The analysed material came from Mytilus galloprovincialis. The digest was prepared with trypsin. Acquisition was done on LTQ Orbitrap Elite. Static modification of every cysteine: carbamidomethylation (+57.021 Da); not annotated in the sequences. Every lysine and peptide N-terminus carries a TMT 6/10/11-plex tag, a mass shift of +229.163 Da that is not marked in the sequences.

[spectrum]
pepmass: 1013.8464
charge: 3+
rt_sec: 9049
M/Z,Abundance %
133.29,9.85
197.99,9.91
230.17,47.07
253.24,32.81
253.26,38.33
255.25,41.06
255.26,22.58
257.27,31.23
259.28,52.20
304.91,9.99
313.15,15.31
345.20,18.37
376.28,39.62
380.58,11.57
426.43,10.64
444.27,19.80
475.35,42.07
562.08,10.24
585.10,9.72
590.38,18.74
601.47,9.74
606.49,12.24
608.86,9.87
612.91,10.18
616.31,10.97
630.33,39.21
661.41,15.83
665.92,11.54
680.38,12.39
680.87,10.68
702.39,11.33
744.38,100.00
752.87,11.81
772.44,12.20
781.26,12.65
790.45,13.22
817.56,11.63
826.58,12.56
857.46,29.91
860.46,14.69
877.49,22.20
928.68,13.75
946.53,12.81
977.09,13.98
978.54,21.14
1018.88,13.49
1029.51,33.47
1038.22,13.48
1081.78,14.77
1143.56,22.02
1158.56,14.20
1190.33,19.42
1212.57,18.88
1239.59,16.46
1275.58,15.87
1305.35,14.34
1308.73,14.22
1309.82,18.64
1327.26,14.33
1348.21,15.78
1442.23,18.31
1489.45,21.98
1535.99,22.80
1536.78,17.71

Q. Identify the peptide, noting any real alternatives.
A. DVADNLGDNCIFSPTNVTSEADVK 0.90

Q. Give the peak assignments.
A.
- 230.17: whole tag
- 313.15: internal-PTN
- 345.20: b1+
- 376.28: y1+
- 444.27: b2+
- 475.35: y2+
- 590.38: y3+
- 630.33: b4+
- 661.41: y4+
- 744.38: b5+
- 772.44: y5-H2O+
- 790.45: y5+
- 857.46: b6+
- 860.46: y6-NH3+
- 877.49: y6+
- 978.54: y7+
- 1029.51: b8+
- 1143.56: b9+

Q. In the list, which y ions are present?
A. y1, y2, y3, y4, y5, y6 and y7.

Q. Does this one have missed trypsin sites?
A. The peptide contains none.